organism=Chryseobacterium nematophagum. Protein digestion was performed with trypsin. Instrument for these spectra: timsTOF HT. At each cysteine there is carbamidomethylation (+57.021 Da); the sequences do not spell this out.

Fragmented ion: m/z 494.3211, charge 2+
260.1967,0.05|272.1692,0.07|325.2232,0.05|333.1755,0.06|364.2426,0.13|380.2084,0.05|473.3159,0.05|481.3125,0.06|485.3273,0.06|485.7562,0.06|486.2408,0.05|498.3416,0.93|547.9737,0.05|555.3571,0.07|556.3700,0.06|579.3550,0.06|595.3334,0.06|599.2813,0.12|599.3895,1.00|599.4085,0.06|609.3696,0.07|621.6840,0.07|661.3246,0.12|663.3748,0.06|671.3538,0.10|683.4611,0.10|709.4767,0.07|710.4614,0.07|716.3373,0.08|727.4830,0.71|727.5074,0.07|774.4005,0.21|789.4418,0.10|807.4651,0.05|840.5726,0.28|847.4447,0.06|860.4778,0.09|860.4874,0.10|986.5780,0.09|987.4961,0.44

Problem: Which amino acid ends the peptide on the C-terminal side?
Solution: Arginine, R.

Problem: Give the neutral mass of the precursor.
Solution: The value is 986.628 Da, the product of (m/z − 1.00728) and 2.

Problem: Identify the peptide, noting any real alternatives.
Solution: FLKTPLIR
Match probability: 0.99

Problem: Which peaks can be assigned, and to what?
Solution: 599.3895 -> y5+, 498.3416 -> y4+, 727.4830 -> y6+, 840.5726 -> y7+, 364.2426 -> y6++, 709.4767 -> y6-H2O+, 710.4614 -> y6-NH3+, 481.3125 -> y4-NH3+

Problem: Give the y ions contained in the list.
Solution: y4, y5, y6 and y7.

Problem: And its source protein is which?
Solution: DUF3109 family protein (D1631_06495, A0A3M7TDM1), residues 164 to 171.